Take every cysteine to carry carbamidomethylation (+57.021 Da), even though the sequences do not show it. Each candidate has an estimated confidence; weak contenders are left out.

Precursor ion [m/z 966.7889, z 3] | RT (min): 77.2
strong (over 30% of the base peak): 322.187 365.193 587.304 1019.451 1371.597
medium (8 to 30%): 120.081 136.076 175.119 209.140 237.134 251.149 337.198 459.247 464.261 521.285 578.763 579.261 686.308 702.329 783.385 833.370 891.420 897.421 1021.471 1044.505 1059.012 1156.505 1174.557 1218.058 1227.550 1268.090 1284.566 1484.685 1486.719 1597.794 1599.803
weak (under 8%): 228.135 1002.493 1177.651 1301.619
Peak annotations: 175.119: y1, 322.187: y2, 459.247: y3, 587.304: y4, 702.329: y5, 833.370: y6, 1019.451: y7, 1156.505: y8, 578.763: y8^2, 1227.550: y9, 1284.566: y10, 1371.597: y11, 686.308: y11^2, 1484.685: y12, 1218.058: y20^2, 228.135: b2, 365.193: b3, 464.261: b4, 521.285: b5, 783.385: b7, 897.421: b8, 1044.505: b9, 337.198: a3, 209.140: internal HV-CO, 237.134: internal HV, 251.149: internal LH, 120.081: imm(F), 579.261: y8^2 isotope
Proposed peptide: (carb)-ALHVGFDNFEQLLSGAHWMDQHFR
Confidence: 99%
Modified residues: carbamylation on the N-terminus; Theoretical neutral mass: 2897.3456 Da; Error: -0.3 ppm; Cleavages seen: 19 of 23; Source protein: Glucose-6-phosphate isomerase (GPI, P06744); Protein positions: 285-308; Protein's organism: Homo sapiens; Neutral mass: 2897.345 Da

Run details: Taxon: Homo sapiens. Recorded for this sample: clinical group: histologically normal; time: adult; material: monocytes; extract: basic reversed-phase peptide fractionation; method: basic reversed-phase fractionation, LTQ Orbitrap Elite; fraction: 05. The experiment used HCD for fragmentation.